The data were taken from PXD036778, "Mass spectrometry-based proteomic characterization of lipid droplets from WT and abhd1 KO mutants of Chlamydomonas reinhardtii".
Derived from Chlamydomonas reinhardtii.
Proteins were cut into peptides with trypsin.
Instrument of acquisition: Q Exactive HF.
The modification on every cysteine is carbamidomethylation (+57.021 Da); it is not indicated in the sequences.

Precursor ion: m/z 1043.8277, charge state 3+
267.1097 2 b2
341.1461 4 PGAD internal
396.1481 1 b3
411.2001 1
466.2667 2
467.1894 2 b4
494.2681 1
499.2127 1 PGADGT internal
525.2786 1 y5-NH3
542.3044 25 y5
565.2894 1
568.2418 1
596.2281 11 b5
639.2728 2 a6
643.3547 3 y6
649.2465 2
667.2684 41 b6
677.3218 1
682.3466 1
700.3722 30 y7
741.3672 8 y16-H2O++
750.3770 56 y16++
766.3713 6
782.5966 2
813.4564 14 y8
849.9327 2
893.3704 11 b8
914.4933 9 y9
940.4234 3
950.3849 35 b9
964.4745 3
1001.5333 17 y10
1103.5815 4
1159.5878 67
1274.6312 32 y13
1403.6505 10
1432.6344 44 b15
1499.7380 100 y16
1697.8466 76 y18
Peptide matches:
1. HEEAEAPEGPIGSGAPTPGADGTSTLGTPAAQR, 99%
Molecular formula: C130H205N39O51
Error: -1.1 ppm
Share of listed intensity explained: 83%
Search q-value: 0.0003
Protein match: Partial AB-hydrolase lipase domain-containing protein (CHLRE_12g541352v5, A0A2K3D712)
Taxon: Chlamydomonas reinhardtii
Order not shown by the fragments: H1-E2, P7-E8, P10-A15, P16-T17, P18-A20, D21-T23, P29-R33